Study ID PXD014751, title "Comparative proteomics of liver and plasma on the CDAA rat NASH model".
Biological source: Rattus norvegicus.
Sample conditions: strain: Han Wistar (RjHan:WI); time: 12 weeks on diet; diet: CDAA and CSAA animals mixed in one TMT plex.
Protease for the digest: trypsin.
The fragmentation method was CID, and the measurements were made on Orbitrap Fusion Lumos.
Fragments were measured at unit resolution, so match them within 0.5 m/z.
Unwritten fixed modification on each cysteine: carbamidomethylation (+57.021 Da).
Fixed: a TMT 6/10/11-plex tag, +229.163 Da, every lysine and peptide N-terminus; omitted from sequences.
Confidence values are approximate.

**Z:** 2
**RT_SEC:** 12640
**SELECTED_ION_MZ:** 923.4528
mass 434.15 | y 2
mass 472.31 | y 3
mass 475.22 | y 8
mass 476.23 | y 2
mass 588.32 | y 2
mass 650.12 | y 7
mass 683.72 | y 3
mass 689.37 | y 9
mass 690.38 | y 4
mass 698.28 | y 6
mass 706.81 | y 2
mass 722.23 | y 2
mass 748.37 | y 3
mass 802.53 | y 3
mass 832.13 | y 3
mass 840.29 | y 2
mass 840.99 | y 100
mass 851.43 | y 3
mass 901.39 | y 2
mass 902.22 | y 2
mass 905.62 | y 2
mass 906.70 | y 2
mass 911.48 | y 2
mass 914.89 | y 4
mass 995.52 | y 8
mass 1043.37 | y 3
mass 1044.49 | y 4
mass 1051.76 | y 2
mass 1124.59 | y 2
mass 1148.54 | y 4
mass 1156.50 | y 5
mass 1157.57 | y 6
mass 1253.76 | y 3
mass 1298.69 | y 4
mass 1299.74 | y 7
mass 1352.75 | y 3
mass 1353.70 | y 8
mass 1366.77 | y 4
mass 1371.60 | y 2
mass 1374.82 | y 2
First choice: NQPEPTVEEIENAF (90%)
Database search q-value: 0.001; From protein: Xanthine dehydrogenase/oxidase (Xdh, P22985); Species: Rattus norvegicus; Order not shown by the fragments: N1-Q2, P3-E4, P5-V7, E11-F14
Labelled peaks: b7 at 995.52; b4 at 698.28; b10 at 1366.77; y10 at 1148.54; b9 at 1253.76; b2 at 472.31; y7 at 851.43; b8 at 1124.59